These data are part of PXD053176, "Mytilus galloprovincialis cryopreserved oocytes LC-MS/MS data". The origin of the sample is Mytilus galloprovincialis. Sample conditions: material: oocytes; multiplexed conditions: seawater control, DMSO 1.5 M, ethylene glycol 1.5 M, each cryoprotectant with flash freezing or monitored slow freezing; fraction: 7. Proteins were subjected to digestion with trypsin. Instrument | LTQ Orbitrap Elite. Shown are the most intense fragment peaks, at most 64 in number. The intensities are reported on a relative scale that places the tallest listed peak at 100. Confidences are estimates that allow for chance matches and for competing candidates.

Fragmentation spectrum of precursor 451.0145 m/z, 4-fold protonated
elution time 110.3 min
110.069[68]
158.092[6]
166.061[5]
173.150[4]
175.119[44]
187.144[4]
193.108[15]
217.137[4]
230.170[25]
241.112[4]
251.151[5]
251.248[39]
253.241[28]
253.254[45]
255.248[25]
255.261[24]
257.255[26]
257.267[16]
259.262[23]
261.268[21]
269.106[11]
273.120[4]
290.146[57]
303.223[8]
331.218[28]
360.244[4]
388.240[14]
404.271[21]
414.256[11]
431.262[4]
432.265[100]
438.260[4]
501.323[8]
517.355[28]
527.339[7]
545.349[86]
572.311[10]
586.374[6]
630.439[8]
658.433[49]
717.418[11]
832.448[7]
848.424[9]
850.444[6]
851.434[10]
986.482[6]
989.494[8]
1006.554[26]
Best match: [TMT6plex]-TTLLHMLK[TMT6plex]DDR (confident, 99%)
Modifications: a TMT 6/10/11-plex tag on the N-terminus and a TMT 6/10/11-plex tag on K8
Formula: C73[13C]8H139N19[15N]2O22S
Matched intensity: 57%
Bonds covered: 8 of 10
Explained peaks: 158.092 (y_1-NH3), 175.119 (y_1), 230.170 (intact tag), 241.112 (int(HM-CO)), 251.151 (int(LH)), 269.106 (int(HM)), 273.120 (y_2-NH3), 290.146 (y_2), 303.223 (a_1), 331.218 (b_1), 404.271 (a_2), 414.256 (b_2-H2O), 432.265 (b_2), 438.260 (y_5²⁺), 517.355 (a_3), 527.339 (b_3-H2O), 545.349 (b_3), 572.311 (y_7²⁺), 586.374 (int(LK[TMT6plex]D)), 630.439 (a_4), 658.433 (b_4), 717.418 (int(MLK[TMT6plex]D)), 1006.554 (y_6)